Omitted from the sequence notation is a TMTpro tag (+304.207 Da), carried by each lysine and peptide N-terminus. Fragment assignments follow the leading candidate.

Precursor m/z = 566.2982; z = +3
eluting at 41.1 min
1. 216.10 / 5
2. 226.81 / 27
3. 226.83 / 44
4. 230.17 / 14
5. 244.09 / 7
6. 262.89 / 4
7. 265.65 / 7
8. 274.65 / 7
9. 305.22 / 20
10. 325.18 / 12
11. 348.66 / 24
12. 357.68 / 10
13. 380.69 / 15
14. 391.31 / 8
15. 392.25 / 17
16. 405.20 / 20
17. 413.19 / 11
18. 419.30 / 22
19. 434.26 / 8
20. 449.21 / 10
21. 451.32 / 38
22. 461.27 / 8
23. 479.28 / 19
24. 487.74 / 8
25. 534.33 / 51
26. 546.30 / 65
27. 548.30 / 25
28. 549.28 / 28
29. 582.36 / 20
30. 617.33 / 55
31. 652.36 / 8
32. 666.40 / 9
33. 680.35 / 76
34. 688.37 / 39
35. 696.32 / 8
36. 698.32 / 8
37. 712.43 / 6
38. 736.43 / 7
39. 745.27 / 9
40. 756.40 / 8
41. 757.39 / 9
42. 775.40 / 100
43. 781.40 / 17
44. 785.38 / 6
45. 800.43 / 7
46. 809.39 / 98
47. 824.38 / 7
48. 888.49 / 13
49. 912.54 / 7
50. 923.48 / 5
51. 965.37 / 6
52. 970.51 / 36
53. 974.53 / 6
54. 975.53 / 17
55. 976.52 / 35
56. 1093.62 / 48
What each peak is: 546.30 [y(5)], 617.33 [y(6)], 688.37 [y(7)], 775.40 [y(8)], 888.49 [y(9)], 392.25 [b(1)], 479.28 [b(2)], 680.35 [b(4)], 809.39 [b(5)], 757.39 [y(8)-18], 461.27 [b(2)-18], 548.30 [b(3)-18], 652.36 [a(4)], 781.40 [a(5)], 216.10 [int(QS)], 244.09 [int(NE)], 305.22 [cleaved tag]
Best match: SSSNELSAAGQSVR, 99%
Modified residues: only the fixed ones | Elemental formula: C62[13C]7H118N20[15N]2O27 | Error: +0.9 ppm | Explained intensity: 48% | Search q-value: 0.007 | Neutral mass: 1695.873 Da | Order taken from the database: S3-N4, G10-R14

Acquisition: Digested with trypsin. Tandem mass spectra were obtained on Orbitrap Fusion Lumos.